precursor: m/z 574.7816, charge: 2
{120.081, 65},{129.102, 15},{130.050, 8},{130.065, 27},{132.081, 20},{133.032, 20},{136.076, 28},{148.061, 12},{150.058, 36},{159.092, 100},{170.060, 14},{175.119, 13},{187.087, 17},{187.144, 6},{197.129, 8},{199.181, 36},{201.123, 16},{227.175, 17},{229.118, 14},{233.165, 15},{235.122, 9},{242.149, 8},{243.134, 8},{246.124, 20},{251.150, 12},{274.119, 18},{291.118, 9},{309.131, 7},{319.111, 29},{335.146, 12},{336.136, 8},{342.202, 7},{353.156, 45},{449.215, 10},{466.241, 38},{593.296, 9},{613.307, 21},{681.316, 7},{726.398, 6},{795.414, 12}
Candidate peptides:
1. NTHIFISWM (high)
Chemical formula: C54H77N13O13S | Monoisotopic mass: 1147.5485 Da | Bond coverage: 6 of 8 | From protein: ADP/ATP translocase 2 (Slc25a5, P51881) | Location: 207-215 | Observed mass: 1147.549 Da | Peptide ends: one end was not made by the enzyme | Order taken from the database: N1-H3
Annotated peaks:
* 120.081 = F immonium
* 150.058 = y1
* 159.092 = W immonium
* 201.123 = int. IS
* 246.124 = int. SW-CO
* 251.150 = int. HI
* 274.119 = int. SW
* 335.146 = b3-H2O
* 336.136 = y2
* 353.156 = b3
* 449.215 = b4-NH3
* 466.241 = b4
* 613.307 = b5
* 726.398 = b6
* 795.414 = b7-H2O

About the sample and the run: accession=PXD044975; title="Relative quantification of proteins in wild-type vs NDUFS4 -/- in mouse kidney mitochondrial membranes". The sample under study is from Mus musculus. Sample details: material: kidney mitochondrial membranes; genotype: Ndufs4 knockout (-/-); health: Leigh syndrome model; time: age 4-5 weeks. The proteins were cleaved with trypsin. MS instrument: Q Exactive HF | fragmentation: HCD.